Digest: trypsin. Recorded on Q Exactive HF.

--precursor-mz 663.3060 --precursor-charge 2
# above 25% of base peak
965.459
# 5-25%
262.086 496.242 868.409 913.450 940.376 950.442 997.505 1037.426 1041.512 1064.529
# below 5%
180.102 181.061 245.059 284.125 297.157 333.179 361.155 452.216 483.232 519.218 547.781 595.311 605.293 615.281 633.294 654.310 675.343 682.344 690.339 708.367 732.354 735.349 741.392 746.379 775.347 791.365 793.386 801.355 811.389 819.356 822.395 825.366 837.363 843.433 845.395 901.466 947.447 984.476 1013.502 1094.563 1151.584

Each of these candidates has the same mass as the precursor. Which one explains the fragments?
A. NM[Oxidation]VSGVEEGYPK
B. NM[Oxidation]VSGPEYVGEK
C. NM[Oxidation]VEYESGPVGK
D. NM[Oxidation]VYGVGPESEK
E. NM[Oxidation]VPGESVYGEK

E, sequence NM[Oxidation]VPGESVYGEK. Looking at matched b and y ions, we get 5 for A, 7 for B, 5 for C, 5 for D and 11 for E.

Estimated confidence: almost certain, 99%
Explained peaks: 245.059 b2-NH3; 262.086 b2; 284.125 internal PGE; 297.157 b3-CH4SO; 333.179 y3; 361.155 b3; 483.232 y9 2+; 496.242 y4; 595.311 y5; 633.294 internal PGESVY; 654.310 parent-H2O 2+; 682.344 y6; 811.389 y7; 868.409 y8; 947.447 y9-H2O; 965.459 y9; 1064.529 y10